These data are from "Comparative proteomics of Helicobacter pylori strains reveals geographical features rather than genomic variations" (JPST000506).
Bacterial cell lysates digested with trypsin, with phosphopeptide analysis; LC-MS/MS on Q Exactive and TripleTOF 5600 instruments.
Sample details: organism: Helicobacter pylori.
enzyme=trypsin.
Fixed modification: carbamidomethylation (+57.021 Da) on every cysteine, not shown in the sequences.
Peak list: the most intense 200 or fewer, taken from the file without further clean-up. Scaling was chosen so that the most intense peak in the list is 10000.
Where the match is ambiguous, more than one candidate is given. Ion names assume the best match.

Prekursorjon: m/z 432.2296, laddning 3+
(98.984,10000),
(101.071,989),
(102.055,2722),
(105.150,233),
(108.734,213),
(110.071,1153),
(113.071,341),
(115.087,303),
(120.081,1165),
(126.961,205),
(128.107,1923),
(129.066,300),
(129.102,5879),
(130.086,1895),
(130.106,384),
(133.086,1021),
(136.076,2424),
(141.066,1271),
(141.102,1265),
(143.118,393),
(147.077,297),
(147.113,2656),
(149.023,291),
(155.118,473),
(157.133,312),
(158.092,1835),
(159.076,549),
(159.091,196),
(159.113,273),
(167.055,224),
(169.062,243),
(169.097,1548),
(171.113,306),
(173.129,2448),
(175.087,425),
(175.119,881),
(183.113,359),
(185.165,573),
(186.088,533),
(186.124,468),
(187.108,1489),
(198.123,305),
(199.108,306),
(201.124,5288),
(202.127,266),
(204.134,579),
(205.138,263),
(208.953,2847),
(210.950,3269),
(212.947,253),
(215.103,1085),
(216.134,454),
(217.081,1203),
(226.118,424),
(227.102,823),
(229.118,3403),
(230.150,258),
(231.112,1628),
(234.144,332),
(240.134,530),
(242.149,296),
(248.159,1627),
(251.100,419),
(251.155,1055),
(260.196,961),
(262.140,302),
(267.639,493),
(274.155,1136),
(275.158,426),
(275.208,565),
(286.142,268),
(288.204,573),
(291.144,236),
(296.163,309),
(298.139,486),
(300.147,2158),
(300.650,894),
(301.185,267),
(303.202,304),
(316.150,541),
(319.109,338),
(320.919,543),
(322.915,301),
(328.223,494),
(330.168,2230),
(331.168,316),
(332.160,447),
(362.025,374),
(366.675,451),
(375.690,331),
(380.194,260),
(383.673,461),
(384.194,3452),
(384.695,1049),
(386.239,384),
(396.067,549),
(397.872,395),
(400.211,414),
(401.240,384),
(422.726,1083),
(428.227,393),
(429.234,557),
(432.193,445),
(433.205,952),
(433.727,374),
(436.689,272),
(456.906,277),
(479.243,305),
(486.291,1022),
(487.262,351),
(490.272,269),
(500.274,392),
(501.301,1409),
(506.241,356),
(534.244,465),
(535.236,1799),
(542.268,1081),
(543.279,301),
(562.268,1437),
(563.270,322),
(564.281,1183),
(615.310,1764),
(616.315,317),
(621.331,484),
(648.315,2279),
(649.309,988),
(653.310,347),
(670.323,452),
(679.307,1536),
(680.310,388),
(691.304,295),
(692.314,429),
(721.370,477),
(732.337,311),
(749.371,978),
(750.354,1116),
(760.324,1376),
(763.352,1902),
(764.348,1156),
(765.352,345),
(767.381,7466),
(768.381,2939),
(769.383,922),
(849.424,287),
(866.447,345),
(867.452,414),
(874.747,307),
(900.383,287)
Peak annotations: 147.113: y1 +K, 234.144: y2 +S, 428.227: y4 +GH, 542.268: y5 +N, 670.323: y6 +Q, 767.381: y7 +P, 384.194: y7^2, 866.447: y8 +V, 490.272: y9^2 +I, 201.124: b2 +VT, 316.150: b3 +D, 429.234: b4 +I, 867.452: b8, 129.102: y1-H2O, 130.086: y1-NH3, 216.134: y2-H2O, 749.371: y7-H2O, 750.354: y7-NH3, 849.424: y8-NH3, 183.113: b2-H2O, 298.139: b3-H2O, 173.129: a2, 401.240: a4, 330.168: int TDI, 534.244: int PQNGH, 101.071: immonium Q, 110.071: immonium H, 130.106: y1-H2O isotope, 202.127: b2 isotope, 331.168: int TDI isotope, 384.695: y7^2 isotope, 768.381: y7 isotope, 769.383: y7 2nd isotope
Assignment: VTDIVPQNGHSK, 99%
Modifications: none | Calculated mass: 1293.6677 Da | Error: -0.6 ppm | Explained intensity: 33% | Source protein: Cadmium, zinc and cobalt-transporting ATPase (cadA, Q59465) | Protein's organism: Helicobacter pylori | Measured neutral mass: 1293.667 Da | Order not shown by the fragments: V1-T2, G9-H10